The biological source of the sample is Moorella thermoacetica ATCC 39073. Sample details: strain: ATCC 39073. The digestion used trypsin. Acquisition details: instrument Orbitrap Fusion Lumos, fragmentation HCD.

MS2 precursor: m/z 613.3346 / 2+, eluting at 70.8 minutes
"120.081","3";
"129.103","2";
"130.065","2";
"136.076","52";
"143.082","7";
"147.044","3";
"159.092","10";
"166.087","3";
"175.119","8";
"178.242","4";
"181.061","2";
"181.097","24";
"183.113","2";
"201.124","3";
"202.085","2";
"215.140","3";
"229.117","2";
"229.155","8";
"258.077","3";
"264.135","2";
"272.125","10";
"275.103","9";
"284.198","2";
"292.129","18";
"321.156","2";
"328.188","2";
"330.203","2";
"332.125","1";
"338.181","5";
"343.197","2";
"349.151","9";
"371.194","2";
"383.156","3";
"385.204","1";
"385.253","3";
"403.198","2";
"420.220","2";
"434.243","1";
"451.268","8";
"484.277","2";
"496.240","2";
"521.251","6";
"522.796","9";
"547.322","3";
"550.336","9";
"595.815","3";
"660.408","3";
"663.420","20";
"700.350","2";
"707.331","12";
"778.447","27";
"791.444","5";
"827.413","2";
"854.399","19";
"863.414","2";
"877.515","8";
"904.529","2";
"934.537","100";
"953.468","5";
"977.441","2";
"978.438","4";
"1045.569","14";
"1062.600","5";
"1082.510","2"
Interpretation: YQGVDLVIYR (almost certain, 99%)
Mods: none
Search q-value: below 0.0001
Stretches of unproven order: none
Fragment assignments: immonium Y at 136.076; y1 at 175.119; DL-CO internal at 201.124; DL internal at 229.117; a2 at 264.135; b2-NH3 at 275.103; b2 at 292.129; a3 at 321.156; VDL internal at 328.188; b3-NH3 at 332.125; y2 at 338.181; b3 at 349.151; y3-NH3 at 434.243; y3 at 451.268; y9-H2O++ at 522.796; y4 at 550.336; y5 at 663.420; y6 at 778.447; y7 at 877.515; y8 at 934.537; y9-NH3 at 1045.569; y9 at 1062.600
Probably mixed in: AAEVFWTNMR [z=2] - b2 at 143.082; b3 at 272.125; b4 at 371.194; y4 at 521.251; y5 at 707.331; y6 at 854.399; y7 at 953.468; y8 at 1082.510